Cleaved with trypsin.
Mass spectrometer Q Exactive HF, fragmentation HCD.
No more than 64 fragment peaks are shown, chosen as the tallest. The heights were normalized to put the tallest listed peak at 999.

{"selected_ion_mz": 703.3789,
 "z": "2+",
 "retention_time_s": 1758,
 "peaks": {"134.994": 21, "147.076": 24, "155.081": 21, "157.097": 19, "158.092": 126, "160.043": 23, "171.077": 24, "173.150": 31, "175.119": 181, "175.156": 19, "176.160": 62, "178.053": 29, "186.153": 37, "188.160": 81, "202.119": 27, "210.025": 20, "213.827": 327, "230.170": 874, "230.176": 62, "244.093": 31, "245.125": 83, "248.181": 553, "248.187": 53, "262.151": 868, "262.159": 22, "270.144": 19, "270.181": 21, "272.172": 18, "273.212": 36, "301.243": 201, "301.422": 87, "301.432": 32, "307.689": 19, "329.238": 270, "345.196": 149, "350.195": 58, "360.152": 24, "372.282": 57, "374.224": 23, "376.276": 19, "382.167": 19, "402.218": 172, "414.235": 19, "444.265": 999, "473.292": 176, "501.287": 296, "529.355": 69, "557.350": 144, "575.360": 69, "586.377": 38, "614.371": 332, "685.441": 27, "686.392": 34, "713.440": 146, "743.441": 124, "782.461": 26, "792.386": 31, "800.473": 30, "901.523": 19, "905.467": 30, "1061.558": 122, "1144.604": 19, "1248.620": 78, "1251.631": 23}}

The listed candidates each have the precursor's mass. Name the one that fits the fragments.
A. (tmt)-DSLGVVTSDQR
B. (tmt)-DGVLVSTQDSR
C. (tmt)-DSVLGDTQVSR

Which one? B, (tmt)-DGVLVSTQDSR. b and y ions matched: 5 for A, 13 for B and 5 for C.

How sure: near certain
Fragment assignments: y1-17 158.092, y1 175.119, cleaved tag 230.170, y2-17 245.125, y2 262.151, internal GVL 270.181, b1 345.196, y3-17 360.152, a2 374.224, b2 402.218, a3 473.292, b3 501.287, a4 586.377, b4 614.371, a5 685.441, b5 713.440, b6-18 782.461, y7 792.386, b6 800.473, b7 901.523, y8 905.467, y10 1061.558, b9 1144.604